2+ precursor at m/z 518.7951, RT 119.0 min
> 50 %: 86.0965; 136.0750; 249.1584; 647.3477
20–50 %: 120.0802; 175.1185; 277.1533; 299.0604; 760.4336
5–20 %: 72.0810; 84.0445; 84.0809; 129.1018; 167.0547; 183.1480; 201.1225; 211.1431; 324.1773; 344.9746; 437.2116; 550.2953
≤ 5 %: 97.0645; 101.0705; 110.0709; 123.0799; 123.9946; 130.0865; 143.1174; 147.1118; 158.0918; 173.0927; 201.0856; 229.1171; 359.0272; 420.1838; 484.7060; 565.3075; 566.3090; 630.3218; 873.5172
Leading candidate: YLIPLFDR, probability 99%
Mods: none | Chemical formula: C51H77N11O12 | Precursor mass error: +0.3 ppm | Share of listed intensity explained: 77% | Bonds covered: 6 of 7 | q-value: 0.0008 | Order taken from the database: F6-D7
Annotation:
y1 175.12
y3 437.21
y4 550.30
y5 647.35
y5²⁺ 324.18
y6 760.43
y7 873.52
b2 277.15
y1-NH3 158.09
y3-NH3 420.18
y5-NH3 630.32
a2 249.16
internal IP-CO 183.15
internal IP 211.14
immonium L/I 86.10
immonium F 120.08
immonium Y 136.08

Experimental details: Organism(s): Mytilus edulis. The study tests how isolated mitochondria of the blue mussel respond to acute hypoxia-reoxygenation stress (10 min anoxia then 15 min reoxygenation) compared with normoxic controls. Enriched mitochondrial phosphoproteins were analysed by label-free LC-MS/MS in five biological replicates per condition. Sample conditions: material: digestive gland mitochondria; extract: phosphoprotein enrichment; treatment: hypoxia-reoxygenation (10 min anoxia, 15 min reoxygenation). Digestion was done with trypsin. For these measurements the instrument was Q Exactive.